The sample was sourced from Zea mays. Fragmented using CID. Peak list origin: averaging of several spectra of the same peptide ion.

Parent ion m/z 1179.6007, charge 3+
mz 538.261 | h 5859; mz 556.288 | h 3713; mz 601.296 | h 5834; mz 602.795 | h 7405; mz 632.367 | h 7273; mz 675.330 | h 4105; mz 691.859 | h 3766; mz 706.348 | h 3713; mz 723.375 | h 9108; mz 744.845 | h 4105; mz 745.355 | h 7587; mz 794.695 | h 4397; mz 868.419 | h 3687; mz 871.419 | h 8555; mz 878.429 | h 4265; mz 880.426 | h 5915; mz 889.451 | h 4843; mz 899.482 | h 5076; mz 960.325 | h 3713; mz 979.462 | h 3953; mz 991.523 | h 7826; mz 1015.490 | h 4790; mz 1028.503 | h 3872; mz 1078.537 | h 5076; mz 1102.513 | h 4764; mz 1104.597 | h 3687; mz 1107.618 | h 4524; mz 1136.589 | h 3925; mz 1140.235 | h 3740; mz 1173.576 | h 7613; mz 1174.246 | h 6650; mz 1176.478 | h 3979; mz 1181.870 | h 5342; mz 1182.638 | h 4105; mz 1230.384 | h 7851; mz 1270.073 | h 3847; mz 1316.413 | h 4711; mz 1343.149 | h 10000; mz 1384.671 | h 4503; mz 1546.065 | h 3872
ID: MNPLVSVLHLYDVVNTPGVTADVSHMDTSAVVR, very likely, 90%
Modified residues: none | Intensity explained: 41% | Bonds covered: 11 of 32
Fragment matches: y6 (632.367), y8 +MD (878.429), y9 +H (1015.490), y10 +S (1102.513), y11^2 +V (601.296), y14^2 +TAD (744.845), y17^2 +PGV (871.419), y20^2 +VNT (1028.503), b9 (991.523), b10 +L (1104.597), b12^2 +YD (691.859), b5-17 (538.261), b7-18 (723.375), b16-18^2 (889.451), precursor-18^3 (1173.576)